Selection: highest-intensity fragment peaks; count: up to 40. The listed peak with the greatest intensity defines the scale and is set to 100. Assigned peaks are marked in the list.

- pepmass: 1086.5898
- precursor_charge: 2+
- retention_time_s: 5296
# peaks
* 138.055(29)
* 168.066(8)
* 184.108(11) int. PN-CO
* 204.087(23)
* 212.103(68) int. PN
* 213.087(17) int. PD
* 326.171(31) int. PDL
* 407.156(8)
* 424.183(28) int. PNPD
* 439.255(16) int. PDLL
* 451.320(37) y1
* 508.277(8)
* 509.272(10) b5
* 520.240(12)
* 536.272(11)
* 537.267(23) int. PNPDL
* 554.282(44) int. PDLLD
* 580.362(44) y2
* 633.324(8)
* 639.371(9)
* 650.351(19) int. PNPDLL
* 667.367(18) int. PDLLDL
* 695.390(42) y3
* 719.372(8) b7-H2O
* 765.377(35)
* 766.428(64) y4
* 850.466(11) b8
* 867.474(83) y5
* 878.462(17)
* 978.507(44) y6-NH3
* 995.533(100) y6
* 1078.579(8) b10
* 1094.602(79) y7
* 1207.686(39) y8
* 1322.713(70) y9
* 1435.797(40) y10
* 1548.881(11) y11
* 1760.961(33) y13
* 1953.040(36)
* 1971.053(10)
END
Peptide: VTPNPDLLDLVQTADEK(+304.21) [confident]
Mass error: +0.2 ppm
Backbone bonds with an ion: 13 of 16
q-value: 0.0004
Protein: Synaptopodin (Synpo, Q9Z327)
Position in protein: 622-638
Species: Rattus norvegicus
Order taken from the database: V1-N4

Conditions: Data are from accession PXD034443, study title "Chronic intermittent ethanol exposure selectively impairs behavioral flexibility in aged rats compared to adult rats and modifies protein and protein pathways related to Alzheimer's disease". Species of origin: Rattus norvegicus. Sample details: material: hippocampus; time: young adult (8 weeks old at start); tmt mix: ethanol gavage and water gavage rats; fraction: 15. Digest: trypsin. Source instrument: Q Exactive HF.